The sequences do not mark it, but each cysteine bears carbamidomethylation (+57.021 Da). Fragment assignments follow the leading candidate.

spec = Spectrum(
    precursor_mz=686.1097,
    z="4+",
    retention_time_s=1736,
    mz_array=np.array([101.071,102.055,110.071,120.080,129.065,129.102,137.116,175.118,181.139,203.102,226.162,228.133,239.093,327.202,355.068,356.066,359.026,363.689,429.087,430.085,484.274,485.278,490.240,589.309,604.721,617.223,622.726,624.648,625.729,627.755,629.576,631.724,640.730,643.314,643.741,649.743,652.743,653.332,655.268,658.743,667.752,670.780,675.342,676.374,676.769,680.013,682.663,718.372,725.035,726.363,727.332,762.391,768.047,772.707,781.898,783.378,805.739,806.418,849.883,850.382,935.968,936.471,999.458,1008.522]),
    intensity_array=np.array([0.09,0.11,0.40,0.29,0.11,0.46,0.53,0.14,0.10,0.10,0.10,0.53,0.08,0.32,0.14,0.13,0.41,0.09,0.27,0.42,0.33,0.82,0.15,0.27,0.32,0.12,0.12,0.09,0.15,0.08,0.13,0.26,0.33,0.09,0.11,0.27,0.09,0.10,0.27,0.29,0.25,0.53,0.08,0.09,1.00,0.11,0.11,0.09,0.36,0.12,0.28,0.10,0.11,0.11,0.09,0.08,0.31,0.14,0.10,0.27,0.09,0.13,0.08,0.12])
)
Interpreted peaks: {"Q immonium": 101.071, "E immonium": 102.055, "H immonium": 110.071, "y1": 175.118, "b2": 228.133, "b3": 327.202, "y6(2+)": 363.689, "y4": 490.240, "y5": 589.309, "y18(3+)": 653.332, "b20(3+)": 718.372, "y20(3+)": 725.035, "y6": 726.363, "y21(3+)": 768.047, "y14-NH3(2+)": 781.898, "y22(3+)": 805.739, "y17(2+)": 935.968, "y17(2+) isotope": 936.471, "b19(2+)": 1008.522}
Shortlist: {"LNVLEKSSPGHRATAPQTQHVSPMR": "good, 90%"}
Mods: none
Bond coverage: 10 of 24
Protein: Elongation factor 1-delta (EEF1D, P29692)
Species: Homo sapiens
Residues the ladder does not order: L1-N2, K6-S7, P9-Q19, S22-M24

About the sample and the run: The sample material stems from Homo sapiens. Conditions of this sample: material: cell lysate; method: SILAC, Q Exactive; silac pair: MCF-10A vs MCF-7. Enzymatic digestion was performed using trypsin. Fragmentation by HCD.